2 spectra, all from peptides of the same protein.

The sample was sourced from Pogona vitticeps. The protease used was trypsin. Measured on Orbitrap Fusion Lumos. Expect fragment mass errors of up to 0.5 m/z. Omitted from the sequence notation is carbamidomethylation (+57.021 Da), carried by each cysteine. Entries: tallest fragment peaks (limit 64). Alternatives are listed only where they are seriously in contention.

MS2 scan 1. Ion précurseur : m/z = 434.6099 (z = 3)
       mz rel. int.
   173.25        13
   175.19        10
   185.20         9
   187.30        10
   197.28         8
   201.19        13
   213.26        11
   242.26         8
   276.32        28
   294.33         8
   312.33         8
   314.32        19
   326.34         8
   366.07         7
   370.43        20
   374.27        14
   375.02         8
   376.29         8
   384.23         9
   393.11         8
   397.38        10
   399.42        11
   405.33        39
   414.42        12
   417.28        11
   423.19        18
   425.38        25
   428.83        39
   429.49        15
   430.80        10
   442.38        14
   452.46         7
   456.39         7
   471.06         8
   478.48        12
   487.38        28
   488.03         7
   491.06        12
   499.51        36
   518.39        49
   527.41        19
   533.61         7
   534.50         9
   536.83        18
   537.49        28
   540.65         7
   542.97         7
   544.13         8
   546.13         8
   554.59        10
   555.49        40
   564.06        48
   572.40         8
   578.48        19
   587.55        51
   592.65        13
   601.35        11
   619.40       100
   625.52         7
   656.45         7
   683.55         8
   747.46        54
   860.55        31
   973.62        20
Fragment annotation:
mz,ion
175.19,y1 +R
276.32,y2 +T
405.33,y3 +E
518.39,y4 +I
619.40,y5 +T
747.46,y6 +K
374.27,y6^2+
860.55,y7 +I
430.80,y7^2+
973.62,y8 +L
487.38,y8^2+
536.83,y9^2+ +V
587.55,y10^2+ +T
442.38,b4
555.49,b5 +I
683.55,b6 +K
393.11,b7^2+ +T
601.35,y5-18
478.48,y8-18^2+
578.48,y10-18^2+
312.33,b3-17
425.38,b4-17
414.42,a4
428.83,precursor-18^3+
Candidates, best first:
1. KTVLIKTIETR [0.99]

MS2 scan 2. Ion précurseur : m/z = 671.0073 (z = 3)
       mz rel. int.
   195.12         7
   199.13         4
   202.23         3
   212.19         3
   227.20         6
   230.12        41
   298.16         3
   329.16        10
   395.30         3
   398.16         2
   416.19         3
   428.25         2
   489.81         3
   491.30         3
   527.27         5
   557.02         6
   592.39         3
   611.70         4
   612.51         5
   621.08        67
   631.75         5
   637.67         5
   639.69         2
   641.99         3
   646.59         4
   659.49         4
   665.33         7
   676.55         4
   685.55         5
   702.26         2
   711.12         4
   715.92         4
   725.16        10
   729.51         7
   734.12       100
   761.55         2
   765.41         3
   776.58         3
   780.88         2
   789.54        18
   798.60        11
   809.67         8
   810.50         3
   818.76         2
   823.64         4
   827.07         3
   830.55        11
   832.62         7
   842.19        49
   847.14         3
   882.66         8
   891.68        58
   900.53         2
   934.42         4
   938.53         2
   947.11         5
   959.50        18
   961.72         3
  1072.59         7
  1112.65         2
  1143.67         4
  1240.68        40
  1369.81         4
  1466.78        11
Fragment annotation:
mz,ion
491.30,y4
592.39,y5 +T
729.51,y6 +H
830.55,y7 +T
959.50,y8 +E
1072.59,y9 +I
1143.67,y10 +A
1240.68,y11 +P
621.08,y11^2+
1369.81,y12 +E
685.55,y12^2+
1466.78,y13 +P
734.12,y13^2+
798.60,y14^2+ +E
842.19,y15^2+ +S
891.68,y16^2+ +V
230.12,b2 +TQ
329.16,b3 +V
416.19,b4 +S
641.99,b12^2+
725.16,y13-18^2+
789.54,y14-18^2+
212.19,b2-18
398.16,b4-18
202.23,a2
Candidates, best first:
1. TQVSEPEPAIETHTSTRK [0.99]

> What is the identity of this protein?
Peripherin isoform X1 (PRPH, A0ABM5FNU1).

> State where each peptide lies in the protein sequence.
TQVSEPEPAIETHTSTRK (427-444), KTVLIKTIETR (444-454).

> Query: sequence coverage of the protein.
Of 481 residues, they cover 28 (6%).